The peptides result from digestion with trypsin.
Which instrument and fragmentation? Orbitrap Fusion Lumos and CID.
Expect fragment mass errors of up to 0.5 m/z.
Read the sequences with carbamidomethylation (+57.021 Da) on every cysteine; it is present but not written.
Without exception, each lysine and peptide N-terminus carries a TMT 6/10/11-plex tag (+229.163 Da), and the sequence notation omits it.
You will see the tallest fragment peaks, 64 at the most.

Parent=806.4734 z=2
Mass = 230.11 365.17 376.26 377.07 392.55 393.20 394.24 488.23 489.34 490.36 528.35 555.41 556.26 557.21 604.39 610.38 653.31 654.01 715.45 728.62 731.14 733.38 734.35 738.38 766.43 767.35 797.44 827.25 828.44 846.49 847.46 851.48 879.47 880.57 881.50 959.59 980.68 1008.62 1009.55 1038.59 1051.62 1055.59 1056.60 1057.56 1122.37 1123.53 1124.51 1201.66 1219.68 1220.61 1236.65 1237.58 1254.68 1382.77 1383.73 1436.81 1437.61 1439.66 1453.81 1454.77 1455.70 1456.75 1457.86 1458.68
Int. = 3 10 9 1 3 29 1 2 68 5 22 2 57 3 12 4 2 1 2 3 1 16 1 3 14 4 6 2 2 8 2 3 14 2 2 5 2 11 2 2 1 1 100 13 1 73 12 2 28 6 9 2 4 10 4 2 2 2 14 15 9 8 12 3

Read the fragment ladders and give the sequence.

The precursor's neutral mass is 1610.932 Da, given m/z 806.4734 and charge 2+.

y ions, from the C-terminus, starting at water plus a proton (19.018):
y1 376.26: +357.24 = K(+229.16)
y2 489.34: +113.08 = L/I
y3 604.39: +115.05 = D
y4 733.38: +128.99 = E
y5 846.49: +113.11 = L/I
y6 959.59: +113.10 = L/I
y7 1056.60: +97.01 = P
y8 1219.68: +163.08 = Y
The gap from the last y ion to the whole peptide (MH+) is 392.26, which corresponds to Y with the terminal +229.16

b series, reading in from the N-terminus, initial value a proton (1.007):
b1 393.20: +392.19 = Y with the terminal +229.16
b2 556.26: +163.06 = Y
b3 653.31: +97.05 = P
b4 766.43: +113.12 = L/I
b5 879.47: +113.04 = L/I
b6 1008.62: +129.15 = E
b7 1123.53: +114.91 = D
b8 1236.65: +113.12 = L/I
Last b ion to MH+ minus water: 357.28 = K(+229.16)

Record: peptide YYPLIEDLK, matched; mass 1610.933 Da, calculated. The steps do not tell L from I, so the letters chosen there are not shown by the ladders.

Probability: 0.99
Peak annotations:
  1056.60 y7
  1123.53 b7
  489.34 y2
  556.26 b2
  393.20 b1
  1219.68 y8
  528.35 a2
  733.38 y4
  879.47 b5
  766.43 b4
  1057.56 y7 M+1
  604.39 y3
  1124.51 b7 M+1
  1008.62 b6
  365.17 a1
  1236.65 b8
  376.26 y1
  846.49 y5
  1220.61 y8 M+1
  797.44 prec-H2O^2+
  490.36 y2 M+1
  959.59 y6
  610.38 y8^2+
  767.35 b4 M+1
  557.21 b2 M+1
  851.48 a5
  738.38 a4
  880.57 b5 M+1
  847.46 y5 M+1
  1038.59 y7-H2O
  653.31 b3
  1237.58 b8 M+1
  1009.55 b6 M+1
  1201.66 y8-H2O
  734.35 y4 M+1
  377.07 y1 M+1
  394.24 b1 M+1